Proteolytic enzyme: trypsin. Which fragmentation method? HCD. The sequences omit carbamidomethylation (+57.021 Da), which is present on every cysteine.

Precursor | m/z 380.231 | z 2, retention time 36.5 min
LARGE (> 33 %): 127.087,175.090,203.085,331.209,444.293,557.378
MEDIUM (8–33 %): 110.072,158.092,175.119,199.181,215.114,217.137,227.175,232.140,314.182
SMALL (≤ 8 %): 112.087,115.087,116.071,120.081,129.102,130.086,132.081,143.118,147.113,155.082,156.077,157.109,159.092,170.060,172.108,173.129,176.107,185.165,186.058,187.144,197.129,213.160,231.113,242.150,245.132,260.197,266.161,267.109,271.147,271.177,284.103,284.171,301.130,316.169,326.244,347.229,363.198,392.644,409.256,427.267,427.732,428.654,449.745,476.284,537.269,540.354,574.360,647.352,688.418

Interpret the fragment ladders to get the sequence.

From precursor m/z 380.231 and charge 2+, the neutral mass comes to 758.447 Da.

Stepping through the y ions from the C-terminus, beginning from water plus a proton (19.018):
y1 175.119: +156.101 = R
y2 232.140: +57.021 = G
y3 331.209: +99.069 = V
y4 444.293: +113.084 = L/I
y5 557.378: +113.085 = L/I
y6 688.418: +131.040 = M
From the last y ion to the whole peptide (MH+): 71.04 = A

b series, read from the N-terminus, beginning at a proton (1.007):
b2 203.085: +202.078 = tentatively A + M, or D + S, or T + T, order unknown
b3 316.169: +113.084 = L/I

The peptide AMLLVGR is the match, with a theoretical mass of 758.447 Da. Note that the steps do not separate L from I.

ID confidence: 0.99
Annotated peaks: 112.087 -> immonium R-NH3, 157.109 -> y1-H2O, 158.092 -> y1-NH3, 175.090 -> a2, 175.119 -> y1, 185.165 -> int LV-CO, 199.181 -> int LL-CO, 203.085 -> b2, 213.160 -> int LV, 215.114 -> y2-NH3, 217.137 -> int ML-CO, 227.175 -> int LL, 232.140 -> y2, 245.132 -> int ML, 314.182 -> y3-NH3, 316.169 -> b3, 326.244 -> int LLV, 331.209 -> y3, 427.267 -> y4-NH3, 444.293 -> y4, 540.354 -> y5-NH3, 557.378 -> y5, 688.418 -> y6